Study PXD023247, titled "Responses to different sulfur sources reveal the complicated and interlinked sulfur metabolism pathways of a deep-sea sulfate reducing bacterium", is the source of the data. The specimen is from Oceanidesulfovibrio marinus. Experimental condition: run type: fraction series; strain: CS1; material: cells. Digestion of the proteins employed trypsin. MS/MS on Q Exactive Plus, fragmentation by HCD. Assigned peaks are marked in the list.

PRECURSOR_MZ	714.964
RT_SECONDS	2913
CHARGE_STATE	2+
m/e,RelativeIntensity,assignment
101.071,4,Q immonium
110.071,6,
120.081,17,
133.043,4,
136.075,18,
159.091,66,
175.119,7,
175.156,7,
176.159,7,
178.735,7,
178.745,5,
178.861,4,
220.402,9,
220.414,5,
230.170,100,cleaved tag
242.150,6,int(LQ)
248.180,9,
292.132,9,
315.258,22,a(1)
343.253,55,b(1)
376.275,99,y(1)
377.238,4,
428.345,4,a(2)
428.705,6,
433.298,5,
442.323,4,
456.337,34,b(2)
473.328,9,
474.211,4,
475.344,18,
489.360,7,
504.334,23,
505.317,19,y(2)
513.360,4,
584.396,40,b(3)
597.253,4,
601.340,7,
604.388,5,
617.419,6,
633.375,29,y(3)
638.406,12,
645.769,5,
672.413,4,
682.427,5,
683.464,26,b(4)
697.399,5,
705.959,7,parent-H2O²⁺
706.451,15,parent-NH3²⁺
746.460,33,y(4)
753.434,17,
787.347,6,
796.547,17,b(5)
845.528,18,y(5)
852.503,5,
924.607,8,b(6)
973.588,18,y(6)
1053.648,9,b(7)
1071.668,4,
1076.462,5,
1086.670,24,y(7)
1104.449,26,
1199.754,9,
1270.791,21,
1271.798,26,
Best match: [TMT6plex]-LLQVLQEK[TMT6plex], firm, 99%
Modifications: a TMT 6/10/11-plex tag on the N-terminus and a TMT 6/10/11-plex tag on K8
Elemental formula: C60[13C]8H119N13[15N]2O17
Explained intensity: 57%
Bond coverage: 7 of 7
Stretches of unproven order: none